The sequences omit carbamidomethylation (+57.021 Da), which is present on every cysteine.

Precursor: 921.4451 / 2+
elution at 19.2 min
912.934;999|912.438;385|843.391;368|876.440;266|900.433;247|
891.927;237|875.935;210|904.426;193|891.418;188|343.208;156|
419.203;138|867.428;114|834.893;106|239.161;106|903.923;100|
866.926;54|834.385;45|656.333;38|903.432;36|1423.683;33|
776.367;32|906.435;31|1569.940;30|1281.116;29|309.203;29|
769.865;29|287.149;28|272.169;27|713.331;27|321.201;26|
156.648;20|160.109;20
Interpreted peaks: 912.93 = precursor-NH3(2+); 912.44 = precursor-H2O(2+); 343.21 = y3; 419.20 = b3; 834.39 = b14(2+); 656.33 = y6; 1423.68 = y12; 769.87 = y13(2+); 287.15 = b2-NH3; 272.17 = y2
Top candidate: FRDLSHNCRPSEAPR
ID confidence: probable, 90%
Modifications: only the fixed ones | Molecular formula: C76H120N28O24S | Calculated mass: 1840.8751 Da | Bond coverage: 6 of 14 | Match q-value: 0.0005 | Measured neutral mass: 1840.876 Da | Order not shown by the fragments: F1-R2, L4-R9, P10-E12

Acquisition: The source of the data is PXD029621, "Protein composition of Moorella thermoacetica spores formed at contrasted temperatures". The origin of the sample is Moorella thermoacetica ATCC 39073. Recorded for this sample: strain: ATCC 39073; material: spores; treatment: sporulation at 55 °C; medium: meat liver agar; extract: total spore protein extract. Cleaved with trypsin. MS instrument: Exactive Plus | fragmentation: HCD.